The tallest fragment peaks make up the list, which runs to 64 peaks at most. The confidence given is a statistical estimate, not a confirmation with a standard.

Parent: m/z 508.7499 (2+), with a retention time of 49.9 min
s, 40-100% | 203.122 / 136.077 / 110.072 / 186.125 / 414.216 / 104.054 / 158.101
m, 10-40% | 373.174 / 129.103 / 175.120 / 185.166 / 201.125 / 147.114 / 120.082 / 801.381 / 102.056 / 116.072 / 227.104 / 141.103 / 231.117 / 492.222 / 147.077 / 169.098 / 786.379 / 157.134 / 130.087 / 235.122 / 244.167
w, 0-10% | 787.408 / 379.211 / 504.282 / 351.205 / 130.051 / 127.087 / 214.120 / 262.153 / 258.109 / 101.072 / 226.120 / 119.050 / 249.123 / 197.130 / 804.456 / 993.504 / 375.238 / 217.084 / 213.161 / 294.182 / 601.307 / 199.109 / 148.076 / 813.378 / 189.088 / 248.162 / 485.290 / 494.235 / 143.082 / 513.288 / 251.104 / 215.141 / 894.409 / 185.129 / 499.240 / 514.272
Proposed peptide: MVYLHPEQ
Estimated probability: 0.75
Could also be: -
Assigned peaks:
- y1+, 147.08
- y3+, 373.17
- y6+, 786.38
- b2+, 231.12
- y1-NH3+, 130.05
- y2-H2O+, 258.11
- y4-H2O+, 492.22
- a2+, 203.12
- int(YLH), 414.22
- immonium Q, 101.07
- immonium E, 102.06
- immonium M, 104.05
- immonium H, 110.07
- immonium Y, 136.08

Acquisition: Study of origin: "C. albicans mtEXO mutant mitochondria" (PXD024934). The sample comes from Candida albicans. Proteolytic enzyme: trypsin. The peptide ions were fragmented by HCD; the mass spectrometer was LTQ Orbitrap Elite.